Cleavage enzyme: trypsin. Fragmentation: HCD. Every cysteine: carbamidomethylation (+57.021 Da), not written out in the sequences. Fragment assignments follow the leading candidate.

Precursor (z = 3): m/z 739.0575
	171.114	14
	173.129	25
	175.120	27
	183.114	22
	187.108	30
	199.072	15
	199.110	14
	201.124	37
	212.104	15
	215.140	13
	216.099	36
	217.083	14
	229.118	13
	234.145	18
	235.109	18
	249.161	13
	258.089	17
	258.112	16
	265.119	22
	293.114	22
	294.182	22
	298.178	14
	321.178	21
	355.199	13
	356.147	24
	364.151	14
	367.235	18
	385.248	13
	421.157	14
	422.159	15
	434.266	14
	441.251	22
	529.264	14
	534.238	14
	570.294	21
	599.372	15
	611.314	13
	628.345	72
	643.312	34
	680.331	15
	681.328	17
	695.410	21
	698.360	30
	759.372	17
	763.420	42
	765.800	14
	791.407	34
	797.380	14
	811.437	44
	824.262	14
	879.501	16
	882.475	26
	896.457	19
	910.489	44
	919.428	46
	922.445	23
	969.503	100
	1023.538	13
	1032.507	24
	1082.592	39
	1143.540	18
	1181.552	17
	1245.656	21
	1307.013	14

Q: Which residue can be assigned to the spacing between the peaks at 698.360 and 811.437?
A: Observed 113.077, residue mass 113.084, matched to leucine or isoleucine (L/I).

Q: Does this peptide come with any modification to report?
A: No, none.

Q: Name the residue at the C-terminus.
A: Lysine (K).

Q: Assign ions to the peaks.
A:
969.503	y8
811.437	y6
1082.592	y9
698.360	y5
882.475	y7
294.182	y2
441.251	y3
695.410	b7-H2O
1245.656	y10
570.294	y4
367.235	b4-H2O
681.328	y5-NH3
171.114	b2
534.238	int PCYL
421.157	int PCY
385.248	b4

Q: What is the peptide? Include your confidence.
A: LGLTTINPCYLSAIQEFFK (99%)

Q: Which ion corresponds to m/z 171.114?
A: m/z 171.114 is labelled b2, which refers to the first 2 residues (LG), charge 1+.

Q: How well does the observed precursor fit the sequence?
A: The deviation from the calculated m/z of 739.0538 is +5.0 ppm.